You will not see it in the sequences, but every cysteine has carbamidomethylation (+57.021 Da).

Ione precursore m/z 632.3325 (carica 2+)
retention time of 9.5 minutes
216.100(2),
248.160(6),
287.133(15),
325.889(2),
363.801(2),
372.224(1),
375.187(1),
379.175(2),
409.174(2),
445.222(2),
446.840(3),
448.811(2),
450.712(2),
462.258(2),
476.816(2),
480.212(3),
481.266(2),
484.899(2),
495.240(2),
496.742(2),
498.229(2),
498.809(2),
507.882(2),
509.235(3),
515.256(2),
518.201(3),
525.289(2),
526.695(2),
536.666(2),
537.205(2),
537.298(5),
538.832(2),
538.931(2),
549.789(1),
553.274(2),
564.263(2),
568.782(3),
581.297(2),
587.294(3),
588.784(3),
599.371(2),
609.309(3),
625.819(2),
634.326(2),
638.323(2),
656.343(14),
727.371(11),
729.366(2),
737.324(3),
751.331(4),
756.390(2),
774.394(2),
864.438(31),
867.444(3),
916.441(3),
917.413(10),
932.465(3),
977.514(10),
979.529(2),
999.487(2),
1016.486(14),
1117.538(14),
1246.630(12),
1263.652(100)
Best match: TNALHAGHDVTK
Confidence in the match: high
Mods: none | Formula: C53H86N18O18 | Calculated monoisotopic mass: 1262.6367 Da | Explained intensity: 38% | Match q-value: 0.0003
Assigned peaks:
  248.160 y(2) +TK
  462.258 y(4) +DV
  656.343 y(6) +GH
  727.371 y(7) +A
  864.438 y(8) +H
  977.514 y(9) +L
  216.100 b(2) +TN
  287.133 b(3) +A
  917.413 b(9)
  1016.486 b(10) +V
  1117.538 b(11) +T
  445.222 y(4)-NH3
  581.297 y(5)-H2O
  638.323 y(6)-H2O

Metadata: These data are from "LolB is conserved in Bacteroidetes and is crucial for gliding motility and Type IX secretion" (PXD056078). The analysed material came from Flavobacterium johnsoniae. Digestion enzyme: trypsin. Instrument for these spectra: timsTOF Pro.